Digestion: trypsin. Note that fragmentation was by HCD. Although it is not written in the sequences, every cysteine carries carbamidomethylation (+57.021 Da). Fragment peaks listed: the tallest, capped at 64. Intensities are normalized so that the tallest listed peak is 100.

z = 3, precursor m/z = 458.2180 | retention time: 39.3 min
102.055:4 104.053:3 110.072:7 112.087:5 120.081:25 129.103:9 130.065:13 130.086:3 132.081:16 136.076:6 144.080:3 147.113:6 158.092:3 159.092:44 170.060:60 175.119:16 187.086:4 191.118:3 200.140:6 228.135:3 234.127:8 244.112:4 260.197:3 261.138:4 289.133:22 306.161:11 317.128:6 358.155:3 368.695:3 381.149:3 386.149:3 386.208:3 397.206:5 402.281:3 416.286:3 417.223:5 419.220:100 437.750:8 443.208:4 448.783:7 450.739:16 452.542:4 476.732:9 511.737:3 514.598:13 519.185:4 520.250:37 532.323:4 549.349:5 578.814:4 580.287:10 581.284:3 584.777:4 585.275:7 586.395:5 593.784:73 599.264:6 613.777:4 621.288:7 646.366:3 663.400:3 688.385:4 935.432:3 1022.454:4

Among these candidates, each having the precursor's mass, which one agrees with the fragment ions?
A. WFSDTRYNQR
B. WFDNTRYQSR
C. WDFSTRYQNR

It's A: WFSDTRYNQR. Series b and y, matched ions: 8 for A, 3 for B and 6 for C.

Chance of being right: 99%
Peak labels:
Imm-R-NH3: 112.09
Imm-F: 120.08
Imm-Y: 136.08
y1-NH3: 158.09
Imm-W: 159.09
y1: 175.12
a2: 306.16
y5(2+): 368.70
y3: 417.22
y6(2+): 419.22
precursor-NH3(3+): 452.54
y7(2+): 476.73
y8-NH3(2+): 511.74
y8(2+): 520.25
y4: 580.29
y9-H2O(2+): 584.78
y9-NH3(2+): 585.28
y9(2+): 593.78
y7-NH3: 935.43
y8-NH3: 1022.45